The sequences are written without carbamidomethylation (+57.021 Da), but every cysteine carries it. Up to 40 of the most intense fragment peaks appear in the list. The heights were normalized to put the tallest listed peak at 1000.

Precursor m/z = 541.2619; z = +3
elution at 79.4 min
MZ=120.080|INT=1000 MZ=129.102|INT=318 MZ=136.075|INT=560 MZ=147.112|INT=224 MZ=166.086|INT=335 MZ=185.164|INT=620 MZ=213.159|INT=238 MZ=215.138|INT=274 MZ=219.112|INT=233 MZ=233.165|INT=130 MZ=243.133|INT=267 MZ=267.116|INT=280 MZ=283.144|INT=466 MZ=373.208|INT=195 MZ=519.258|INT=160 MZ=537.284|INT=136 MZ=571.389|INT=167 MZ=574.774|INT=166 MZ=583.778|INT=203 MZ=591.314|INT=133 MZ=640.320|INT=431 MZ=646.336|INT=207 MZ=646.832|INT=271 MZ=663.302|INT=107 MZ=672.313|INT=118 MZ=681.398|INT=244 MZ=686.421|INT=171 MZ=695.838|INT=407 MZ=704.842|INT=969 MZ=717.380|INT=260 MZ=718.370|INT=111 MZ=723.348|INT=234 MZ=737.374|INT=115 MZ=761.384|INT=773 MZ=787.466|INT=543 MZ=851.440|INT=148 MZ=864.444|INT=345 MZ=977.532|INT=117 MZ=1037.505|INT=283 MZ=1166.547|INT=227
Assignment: DINLESGTTSSPSWK
Confidence: tentative, 50%
Peak assignments: 147.112 = y1 +K, 1037.505 = y10, 519.258 = y10²⁺, 1166.547 = y11 +E, 583.778 = y11²⁺, 640.320 = y12²⁺ +L, 574.774 = y11-H2O²⁺

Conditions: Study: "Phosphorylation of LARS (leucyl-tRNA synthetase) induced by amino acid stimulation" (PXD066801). Derived from Homo sapiens. HEK293T cells transfected with FLAG-LARS; RIPA lysis, anti-FLAG resin pull-down, SDS-PAGE, in-gel trypsin digestion of LARS band, graphite desalting; label-free LC-MS/MS on Orbitrap Eclipse. Peptides were produced with trypsin as the protease. Data acquired on Orbitrap Eclipse.